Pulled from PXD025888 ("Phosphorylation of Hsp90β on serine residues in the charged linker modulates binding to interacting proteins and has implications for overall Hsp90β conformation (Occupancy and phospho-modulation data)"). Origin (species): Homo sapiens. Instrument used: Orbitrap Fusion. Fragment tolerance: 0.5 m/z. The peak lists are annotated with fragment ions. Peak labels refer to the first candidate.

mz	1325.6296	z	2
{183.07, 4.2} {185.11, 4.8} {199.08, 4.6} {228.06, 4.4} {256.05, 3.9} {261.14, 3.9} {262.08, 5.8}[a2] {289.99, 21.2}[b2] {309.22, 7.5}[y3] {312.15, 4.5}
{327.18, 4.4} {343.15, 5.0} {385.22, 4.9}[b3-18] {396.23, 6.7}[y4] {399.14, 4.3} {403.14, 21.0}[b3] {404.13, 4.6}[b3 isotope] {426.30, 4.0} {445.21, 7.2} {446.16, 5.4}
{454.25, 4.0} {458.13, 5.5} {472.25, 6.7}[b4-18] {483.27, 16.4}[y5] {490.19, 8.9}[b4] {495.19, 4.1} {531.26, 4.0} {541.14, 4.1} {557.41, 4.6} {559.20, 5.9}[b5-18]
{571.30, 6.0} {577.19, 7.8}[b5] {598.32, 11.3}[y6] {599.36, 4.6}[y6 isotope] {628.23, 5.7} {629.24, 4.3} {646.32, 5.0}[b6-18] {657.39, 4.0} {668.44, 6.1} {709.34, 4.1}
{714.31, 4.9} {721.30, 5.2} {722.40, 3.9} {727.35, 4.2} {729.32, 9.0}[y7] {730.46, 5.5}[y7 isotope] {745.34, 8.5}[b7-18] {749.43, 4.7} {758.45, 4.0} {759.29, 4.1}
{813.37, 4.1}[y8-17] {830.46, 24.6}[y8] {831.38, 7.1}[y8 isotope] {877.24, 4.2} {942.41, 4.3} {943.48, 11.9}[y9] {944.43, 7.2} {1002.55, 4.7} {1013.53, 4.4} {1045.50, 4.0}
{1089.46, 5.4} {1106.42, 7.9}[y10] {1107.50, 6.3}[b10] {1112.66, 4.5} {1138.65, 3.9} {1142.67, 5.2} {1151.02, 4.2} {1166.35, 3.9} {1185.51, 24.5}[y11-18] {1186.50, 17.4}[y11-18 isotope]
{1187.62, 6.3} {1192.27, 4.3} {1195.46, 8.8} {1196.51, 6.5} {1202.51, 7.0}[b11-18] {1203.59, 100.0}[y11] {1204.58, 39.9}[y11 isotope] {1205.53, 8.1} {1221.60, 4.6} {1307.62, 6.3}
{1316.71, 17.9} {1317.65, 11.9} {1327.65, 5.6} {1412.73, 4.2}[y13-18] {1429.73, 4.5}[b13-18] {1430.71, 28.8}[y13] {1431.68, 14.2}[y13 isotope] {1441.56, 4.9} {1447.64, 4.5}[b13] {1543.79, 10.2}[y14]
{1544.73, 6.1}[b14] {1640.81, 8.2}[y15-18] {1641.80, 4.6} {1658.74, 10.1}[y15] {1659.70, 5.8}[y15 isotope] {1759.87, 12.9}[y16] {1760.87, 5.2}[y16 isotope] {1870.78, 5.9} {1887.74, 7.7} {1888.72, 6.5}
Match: C[Carbamidomethyl]ELSSSVQTDINLPYLTMDSSGPK[Label:13C(6)15N(2)]
P(correct): 99%
Chemical formula: C105[13C]6H180N26[15N]2O42S2 | Precursor error: +2.0 ppm | Explained intensity: 63% | Protein match: Stress-70 protein, mitochondrial (HSPA9, P38646) | Location: 317-340 | Taxon: Homo sapiens | Neutral mass: 2649.245 Da | Residues the ladder does not order: C1-E2, S6-Q8, N12-L13, G22-K24